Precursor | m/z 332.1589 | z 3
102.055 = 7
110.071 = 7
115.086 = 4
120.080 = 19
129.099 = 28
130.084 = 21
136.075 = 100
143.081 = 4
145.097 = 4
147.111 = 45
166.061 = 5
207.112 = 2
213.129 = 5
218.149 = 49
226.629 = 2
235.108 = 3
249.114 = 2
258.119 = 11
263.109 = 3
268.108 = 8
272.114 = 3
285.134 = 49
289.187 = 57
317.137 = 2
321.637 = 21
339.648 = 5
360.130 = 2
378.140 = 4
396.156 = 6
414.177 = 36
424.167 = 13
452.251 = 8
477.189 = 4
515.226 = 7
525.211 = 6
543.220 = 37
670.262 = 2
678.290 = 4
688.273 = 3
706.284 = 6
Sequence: FHEEYAAK
Conf.: secure, 99%
Calculated monoisotopic mass: 993.4556 Da | Precursor error: -0.7 ppm | Intensity explained: 80% | From protein: SnoaL-like domain-containing protein (HPBE_LOCUS351, A0A183F2I9) | Organism: Heligmosomoides polygyrus | Residues the ladder does not order: F1-H2
Peak annotations:
102.055 = 7 "immonium E"
110.071 = 7 "immonium H"
115.086 = 4 "AA-CO internal"
120.080 = 19 "immonium F"
129.099 = 28 "unknown"
130.084 = 21 "y1-NH3"
136.075 = 100 "immonium Y"
143.081 = 4 "AA internal"
145.097 = 4 "y3^2"
147.111 = 45 "y1"
166.061 = 5 "unknown"
207.112 = 2 "YA-CO internal"
213.129 = 5 "unknown"
218.149 = 49 "y2"
226.629 = 2 "y4^2"
235.108 = 3 "YA internal"
249.114 = 2 "unknown"
258.119 = 11 "unknown"
263.109 = 3 "b4-H2O^2"
268.108 = 8 "unknown"
272.114 = 3 "b4^2"
285.134 = 49 "b2"
289.187 = 57 "y3"
317.137 = 2 "unknown"
321.637 = 21 "unknown"
339.648 = 5 "unknown"
360.130 = 2 "unknown"
378.140 = 4 "unknown"
396.156 = 6 "unknown"
414.177 = 36 "b3"
424.167 = 13 "unknown"
452.251 = 8 "y4"
477.189 = 4 "unknown"
515.226 = 7 "a4"
525.211 = 6 "b4-H2O"
543.220 = 37 "b4"
670.262 = 2 "unknown"
678.290 = 4 "a5"
688.273 = 3 "b5-H2O"
706.284 = 6 "b5"

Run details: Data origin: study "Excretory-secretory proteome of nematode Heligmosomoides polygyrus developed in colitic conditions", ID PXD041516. Source organism: Heligmosomoides polygyrus bakeri. Sample conditions: material: excretory-secretory products; time: L4 stage (6 days post infection). Enzymatic digestion was performed using trypsin. The mass spectrometer was LTQ Orbitrap Elite.